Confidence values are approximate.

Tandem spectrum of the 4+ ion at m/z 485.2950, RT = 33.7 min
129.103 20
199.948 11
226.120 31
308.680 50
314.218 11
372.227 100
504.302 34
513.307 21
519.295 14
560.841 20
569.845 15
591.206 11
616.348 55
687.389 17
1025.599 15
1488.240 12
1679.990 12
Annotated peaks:
372.227: y3
519.295: y4
616.348: y5
308.680: y5++
687.389: y6
314.218: b3
1025.599: b10
513.307: b10++
569.845: b11++
129.103: y1-H2O
504.302: b10-H2O++
560.841: b11-H2O++
226.120: int(PQ)
Potential peptides:
1. KGKPLSELATLLAPFPQK 90%
Chemical formula: C91H152N22O24
Calculated mass: 1937.1350 Da
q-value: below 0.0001
Residues the ladder does not order: K1-K3, P4-T10, P16-K18

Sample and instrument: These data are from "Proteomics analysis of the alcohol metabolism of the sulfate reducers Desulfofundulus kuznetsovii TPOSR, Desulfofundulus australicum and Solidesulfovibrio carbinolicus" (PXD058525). The sample: material: cells; genotype: wild type; treatment: electron donor: ethanol; dose: 20 mM; medium: sulfate basal medium with cobalt and vitamin B12; time: mid-exponential phase. The sample was digested using trypsin. Run on Orbitrap Exploris 480, fragmented with HCD.